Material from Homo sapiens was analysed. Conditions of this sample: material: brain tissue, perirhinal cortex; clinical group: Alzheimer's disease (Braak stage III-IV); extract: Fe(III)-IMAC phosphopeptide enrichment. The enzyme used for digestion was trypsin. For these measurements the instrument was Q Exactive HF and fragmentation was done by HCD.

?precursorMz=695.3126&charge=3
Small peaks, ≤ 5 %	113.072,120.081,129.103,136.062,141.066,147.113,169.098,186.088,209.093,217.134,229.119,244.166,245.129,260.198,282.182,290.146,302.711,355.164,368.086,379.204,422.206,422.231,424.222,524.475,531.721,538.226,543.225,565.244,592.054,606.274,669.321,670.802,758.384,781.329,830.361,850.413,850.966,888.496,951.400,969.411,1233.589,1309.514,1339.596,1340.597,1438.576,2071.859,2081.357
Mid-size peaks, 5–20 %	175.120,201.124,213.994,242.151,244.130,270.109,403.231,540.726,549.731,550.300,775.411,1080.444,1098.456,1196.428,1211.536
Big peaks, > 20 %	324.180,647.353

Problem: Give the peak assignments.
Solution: {"120.081": "imm F", "141.066": "b2-H3PO4", "175.120": "y1", "201.124": "int(LD-CO)", "217.134": "int(PF-CO)", "229.119": "int(LD)", "242.151": "int(LQ)", "245.129": "int(PF)", "270.109": "b3-H3PO4", "290.146": "y2", "324.180": "y5^2", "368.086": "b3", "379.204": "y6-H2O^2", "403.231": "y3", "543.225": "b5-H3PO4", "549.731": "b10-H3PO4^2", "550.300": "y4", "606.274": "b11-H3PO4^2", "647.353": "y5", "758.384": "y6-NH3", "775.411": "y6", "781.329": "b7-H3PO4", "850.413": "y14-NH3^2", "888.496": "y7", "969.411": "b9-H3PO4", "1098.456": "b10-H3PO4", "1196.428": "b10", "1211.536": "b11-H3PO4", "1309.514": "b11", "1339.596": "b12-H3PO4", "1340.597": "b12-H3PO4+i"}

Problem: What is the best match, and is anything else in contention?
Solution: S(+79.97)AEC(+57.02)LHTTSELQPFLDR (98%)

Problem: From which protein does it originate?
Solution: Isoform 3 of Regulating synaptic membrane exocytosis protein 1 (RIMS1, Q86UR5-3), residues 1031 to 1047; number of other genes with the same peptide: 3.

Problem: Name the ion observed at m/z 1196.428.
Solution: m/z 1196.428 corresponds to b10, i.e. the first 10 residues (SAECLHTTSE), charge 1+.